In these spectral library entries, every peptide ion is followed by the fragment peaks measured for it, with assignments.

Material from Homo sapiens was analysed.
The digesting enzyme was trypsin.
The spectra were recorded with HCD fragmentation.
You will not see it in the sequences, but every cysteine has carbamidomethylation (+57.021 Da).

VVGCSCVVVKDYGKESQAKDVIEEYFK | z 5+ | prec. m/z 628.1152
pic 101.07 / 0.127 (Imm-Q)
pic 110.07 / 0.075
pic 120.08 / 0.248 (Imm-F)
pic 129.10 / 0.294 (y1-H2O)
pic 130.09 / 0.071 (y1-NH3)
pic 133.04 / 0.079 (Imm-C(cam))
pic 136.08 / 0.165 (Imm-Y)
pic 143.08 / 0.089
pic 147.11 / 0.124 (y1)
pic 157.13 / 0.071
pic 171.15 / 1.000 (a2)
pic 190.07 / 0.098
pic 199.14 / 0.307 (b2)
pic 199.18 / 0.122
pic 201.03 / 0.120
pic 214.08 / 0.089
pic 217.13 / 0.070
pic 218.06 / 0.225
pic 245.13 / 0.070
pic 248.07 / 0.078
pic 256.17 / 0.218 (b3)
pic 294.18 / 0.075 (y2)
pic 506.80 / 0.075
pic 586.29 / 0.070 (y4)
pic 645.41 / 0.279
pic 645.66 / 0.081
pic 676.84 / 0.069 (y11-NH3++)
pic 681.59 / 0.071
pic 715.33 / 0.092 (y5)
pic 718.94 / 0.068
pic 721.10 / 0.072
pic 721.35 / 0.127
pic 721.60 / 0.172
pic 724.90 / 0.120
pic 729.37 / 0.070
pic 735.36 / 0.305
pic 735.61 / 0.568
pic 735.86 / 0.618
pic 755.40 / 0.146
pic 755.90 / 0.191
pic 758.41 / 0.067
pic 759.39 / 0.103 (y19+++)
pic 759.92 / 0.109
pic 760.42 / 0.603
pic 760.62 / 0.120
pic 760.90 / 0.063
pic 764.44 / 0.074
pic 792.41 / 0.119 (y20+++)
pic 811.95 / 0.069
pic 812.45 / 0.137
pic 816.47 / 0.072
pic 816.96 / 0.412
pic 825.44 / 0.108 (y21+++)
pic 828.41 / 0.097 (y6)
pic 854.55 / 0.089
pic 873.51 / 0.089
pic 878.78 / 0.113 (y22+++)
pic 907.79 / 0.377 (y23+++)
pic 980.15 / 0.081 (y25+++)
pic 980.47 / 0.173
pic 1012.60 / 0.094
pic 1025.50 / 0.079 (y8-NH3)
pic 1042.51 / 0.122 (y8)
pic 1089.55 / 0.097
Confidence: very strong

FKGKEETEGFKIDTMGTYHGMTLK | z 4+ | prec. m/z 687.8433
pic 110.07 / 0.135 (Imm-H)
pic 120.08 / 0.269 (Imm-F)
pic 129.10 / 1.000 (y1-H2O)
pic 130.09 / 0.135 (y1-NH3)
pic 136.08 / 0.168 (Imm-Y)
pic 137.12 / 0.074
pic 147.11 / 0.167 (y1)
pic 155.13 / 0.111
pic 159.09 / 0.178
pic 226.16 / 0.224
pic 276.17 / 0.186 (b2)
pic 341.16 / 0.068
pic 343.69 / 0.082 (y6++)
pic 400.23 / 0.080
pic 403.16 / 0.082
pic 487.26 / 0.080
pic 542.27 / 0.195
pic 548.27 / 0.068
pic 549.31 / 0.131 (y5)
pic 600.97 / 0.057
pic 641.33 / 0.081 (b11++)
pic 651.33 / 0.104
pic 651.58 / 0.073
pic 662.32 / 0.065
pic 672.34 / 0.347
pic 677.34 / 0.064 (y18+++)
pic 677.81 / 0.054 (y12++)
pic 679.35 / 0.082
pic 683.34 / 0.103 (parent-H2O++++)
pic 683.59 / 0.138 (parent-NH3++++)
pic 683.84 / 0.141 (parent-NH3++++ M+1)
pic 707.86 / 0.070
pic 721.86 / 0.244
pic 722.11 / 0.253
pic 722.86 / 0.065
pic 734.35 / 0.101 (y13++)
pic 743.38 / 0.240
pic 758.37 / 0.060
pic 758.63 / 0.070
pic 758.88 / 0.205
pic 759.13 / 0.098
pic 763.70 / 0.055
pic 764.37 / 0.063
pic 793.41 / 0.055
pic 819.07 / 0.059
pic 824.39 / 0.053
pic 824.71 / 0.065
pic 825.06 / 0.284 (y22+++)
pic 835.41 / 0.110
pic 849.43 / 0.057 (y7)
pic 900.45 / 0.068 (y16++)
pic 922.45 / 0.071
pic 950.47 / 0.097 (y8)
pic 982.48 / 0.300
pic 986.48 / 0.070
pic 998.48 / 0.117
pic 1006.48 / 0.054 (b9)
pic 1007.49 / 0.142 (y9)
pic 1021.52 / 0.079
pic 1032.49 / 0.056
pic 1083.54 / 0.148
pic 1136.55 / 0.117 (b10-NH3)
pic 1150.57 / 0.230
pic 1221.61 / 0.097
Confidence: very strong

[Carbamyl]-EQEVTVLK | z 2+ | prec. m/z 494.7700
pic 110.07 / 0.160
pic 120.08 / 0.164
pic 129.07 / 0.315
pic 129.10 / 0.561 (y1-H2O)
pic 130.09 / 0.377 (y1-NH3)
pic 136.08 / 0.246
pic 143.12 / 0.116
pic 145.06 / 0.334 (a1)
pic 147.11 / 0.640 (y1)
pic 155.04 / 0.093
pic 169.17 / 0.102
pic 171.08 / 0.092
pic 173.06 / 0.494 (b1)
pic 173.13 / 0.159 (int VT-CO)
pic 175.12 / 0.317
pic 183.11 / 0.164 (int VT-H2O)
pic 185.16 / 0.301 (int VL-CO)
pic 195.08 / 0.149
pic 201.12 / 0.361 (int VT)
pic 212.10 / 0.169
pic 213.16 / 0.114 (int VL)
pic 218.15 / 0.092
pic 229.12 / 0.107 (int EV)
pic 240.10 / 0.449 (int QE-H2O)
pic 242.19 / 0.121 (y2-H2O)
pic 246.16 / 0.096
pic 258.11 / 0.292 (int QE)
pic 258.14 / 0.089
pic 260.20 / 1.000 (y2)
pic 261.16 / 0.095
pic 266.08 / 0.156
pic 282.18 / 0.212
pic 294.15 / 0.103
pic 301.11 / 0.206 (b2)
pic 312.15 / 0.297 (int EVT-H2O)
pic 314.21 / 0.088 (int TVL)
pic 330.16 / 0.137 (int EVT)
pic 352.11 / 0.121
pic 357.18 / 0.164 (int QEV)
pic 359.26 / 0.298 (y3)
pic 369.14 / 0.135
pic 399.74 / 0.183 (y7-H2O++)
pic 405.17 / 0.088
pic 411.22 / 0.200
pic 422.20 / 0.089
pic 423.19 / 0.223
pic 429.23 / 0.097 (int EVTV)
pic 430.15 / 0.137 (b3)
pic 440.21 / 0.199
pic 441.20 / 0.136
pic 460.31 / 0.876 (y4)
pic 518.19 / 0.147
pic 522.26 / 0.227
pic 534.22 / 0.128
pic 539.28 / 0.118
pic 559.38 / 0.493 (y5)
pic 611.36 / 0.118
pic 647.22 / 0.112
pic 670.41 / 0.138 (y6-H2O)
pic 688.42 / 0.626 (y6)
pic 763.38 / 0.126
pic 775.28 / 0.105
pic 799.46 / 0.225 (y7-NH3)
pic 816.48 / 0.288 (y7)
Confidence: very strong

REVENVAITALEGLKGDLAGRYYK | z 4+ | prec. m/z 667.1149
pic 129.10 / 0.172 (y1-H2O)
pic 145.10 / 0.038 (int TA-CO)
pic 157.13 / 0.092 (int AI-CO)
pic 173.09 / 0.059 (int TA)
pic 185.13 / 0.049 (int AI)
pic 197.13 / 0.074 (int IT-H2O)
pic 215.14 / 0.056 (int IT)
pic 243.13 / 0.048 (int LE)
pic 268.17 / 0.107 (int AIT-H2O)
pic 286.18 / 0.060 (int AIT)
pic 300.16 / 0.076 (int LEG)
pic 314.66 / 0.060 (b5++)
pic 350.19 / 0.058
pic 359.03 / 0.032
pic 364.19 / 0.091 (b6++)
pic 385.22 / 0.077
pic 399.71 / 0.072 (b7++)
pic 435.75 / 0.052 (y7++)
pic 454.23 / 0.034
pic 473.24 / 0.044 (y3)
pic 486.27 / 0.036 (a4)
pic 497.77 / 0.057 (b9-H2O++)
pic 506.78 / 0.042 (b9++)
pic 514.27 / 0.192 (b4)
pic 558.27 / 0.038
pic 585.33 / 0.032
pic 585.82 / 0.066 (y10++)
pic 586.32 / 0.075 (y10++ M+1)
pic 600.31 / 0.051 (a5)
pic 611.28 / 0.046 (b5-NH3)
pic 628.31 / 1.000 (b5)
pic 662.37 / 0.036
pic 670.87 / 0.133 (y12++)
pic 686.36 / 0.122 (y5)
pic 699.38 / 0.256 (a6)
pic 726.39 / 0.091 (y13-H2O++)
pic 727.38 / 0.614 (b6)
pic 735.39 / 0.131 (y13++)
pic 742.39 / 0.054
pic 757.40 / 0.142 (y6)
pic 770.42 / 0.156 (a7)
pic 781.39 / 0.051 (b7-NH3)
pic 791.94 / 0.210 (y14++)
pic 798.41 / 0.804 (b7)
pic 813.93 / 0.042
pic 827.46 / 0.159 (y15++)
pic 868.97 / 0.051 (y16-H2O++)
pic 870.49 / 0.246 (y7)
pic 877.98 / 0.312 (y16++)
pic 883.51 / 0.092 (a8)
pic 884.50 / 0.041
pic 885.47 / 0.054
pic 911.50 / 0.107 (b8)
pic 914.44 / 0.076
pic 934.52 / 0.159 (y17++)
pic 970.04 / 0.102 (y18++)
pic 985.51 / 0.046 (y8)
pic 1024.52 / 0.046 (y9-H2O)
pic 1025.52 / 0.047 (y9-NH3)
pic 1042.54 / 0.380 (y9)
pic 1083.59 / 0.039 (b10)
pic 1170.63 / 0.146 (y10)
pic 1340.74 / 0.056 (y12)
pic 1341.73 / 0.071
Confidence: very strong